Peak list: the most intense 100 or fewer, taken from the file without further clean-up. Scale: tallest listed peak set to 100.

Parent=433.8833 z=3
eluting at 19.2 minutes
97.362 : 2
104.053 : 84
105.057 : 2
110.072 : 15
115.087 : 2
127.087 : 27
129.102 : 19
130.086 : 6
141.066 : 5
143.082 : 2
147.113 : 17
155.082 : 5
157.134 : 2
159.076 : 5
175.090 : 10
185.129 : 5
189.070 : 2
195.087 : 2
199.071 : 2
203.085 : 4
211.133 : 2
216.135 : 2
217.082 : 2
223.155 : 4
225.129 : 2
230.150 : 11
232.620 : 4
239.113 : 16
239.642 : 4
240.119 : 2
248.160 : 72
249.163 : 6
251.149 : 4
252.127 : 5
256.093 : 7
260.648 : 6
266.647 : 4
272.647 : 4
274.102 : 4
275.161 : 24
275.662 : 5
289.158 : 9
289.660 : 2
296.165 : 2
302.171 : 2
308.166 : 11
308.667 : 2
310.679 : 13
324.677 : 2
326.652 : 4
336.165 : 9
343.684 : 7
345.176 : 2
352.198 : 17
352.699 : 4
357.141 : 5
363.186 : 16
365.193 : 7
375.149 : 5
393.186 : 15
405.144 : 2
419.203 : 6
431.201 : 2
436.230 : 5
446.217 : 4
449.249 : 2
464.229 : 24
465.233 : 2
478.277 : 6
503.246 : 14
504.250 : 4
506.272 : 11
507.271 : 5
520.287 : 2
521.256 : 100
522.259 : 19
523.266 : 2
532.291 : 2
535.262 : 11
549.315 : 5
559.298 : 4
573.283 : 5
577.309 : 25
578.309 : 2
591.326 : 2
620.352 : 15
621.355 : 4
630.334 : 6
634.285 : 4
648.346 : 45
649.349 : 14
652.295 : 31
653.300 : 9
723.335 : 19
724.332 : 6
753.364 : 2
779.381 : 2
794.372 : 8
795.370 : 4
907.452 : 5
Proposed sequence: GPTHIAAMGTDTK
Chance of being right: 0.99
Modified residues: none | Calculated mass: 1298.6289 Da | Error: -0.6 ppm | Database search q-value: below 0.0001 | Taxon: Paracoccus denitrificans | Order not shown by the fragments: G1-P2, T3-H4
Annotated peaks: [(104.053, "Imm-M"), (105.057, "Imm-M 13C"), (110.072, "Imm-H"), (115.087, "int(AA-CO)"), (127.087, "a2"), (129.102, "y1-H2O"), (130.086, "y1-NH3"), (141.066, "int(GT-H2O)"), (143.082, "int(AA)"), (147.113, "y1"), (155.082, "b2"), (157.134, "int(IA-CO)"), (159.076, "int(GT)"), (175.090, "int(AM-CO)"), (185.129, "int(IA)"), (189.070, "int(MG)"), (199.071, "int(TD-H2O)"), (203.085, "int(AM)"), (217.082, "int(TD)"), (223.155, "int(HI-CO)"), (230.150, "y2-H2O"), (232.620, "y4^2+"), (239.113, "int(TH)"), (248.160, "y2"), (249.163, "y2 13C"), (251.149, "int(HI)"), (252.127, "y5-H2O^2+"), (256.093, "int(GTD-H2O)"), (274.102, "int(GTD)"), (289.158, "b6^2+"), (289.660, "b6^2+ 13C"), (324.677, "b7^2+"), (326.652, "y6^2+"), (336.165, "int(PTH)"), (345.176, "y3-H2O"), (352.198, "int(THI)"), (363.186, "y3"), (365.193, "a4"), (375.149, "int(GTDT)"), (393.186, "b4"), (405.144, "int(MGTD)"), (449.249, "int(PTHI)"), (464.229, "y4"), (465.233, "y4 13C"), (478.277, "a5"), (503.246, "y5-H2O"), (504.250, "y5-H2O 13C"), (506.272, "b5"), (507.271, "b5 13C"), (520.287, "int(PTHIA)"), (521.256, "y5"), (522.259, "y5 13C"), (523.266, "y5 13C2"), (549.315, "a6"), (559.298, "b6-H2O"), (573.283, "y11^2+"), (577.309, "b6"), (578.309, "b6 13C"), (591.326, "int(PTHIAA)"), (620.352, "a7"), (621.355, "a7 13C"), (630.334, "b7-H2O"), (634.285, "y6-H2O"), (648.346, "b7"), (649.349, "b7 13C"), (652.295, "y6"), (653.300, "y6 13C"), (723.335, "y7"), (724.332, "y7 13C"), (779.381, "b8"), (794.372, "y8"), (795.370, "y8 13C"), (907.452, "y9")]

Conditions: Organism: Paracoccus denitrificans SD1. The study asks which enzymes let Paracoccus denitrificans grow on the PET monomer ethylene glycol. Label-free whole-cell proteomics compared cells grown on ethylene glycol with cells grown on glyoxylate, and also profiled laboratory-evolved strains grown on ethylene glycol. Conditions of this sample: material: cells. The enzyme used for digestion was trypsin. Peptides were fragmented with HCD and the spectra were recorded on Orbitrap Exploris 480.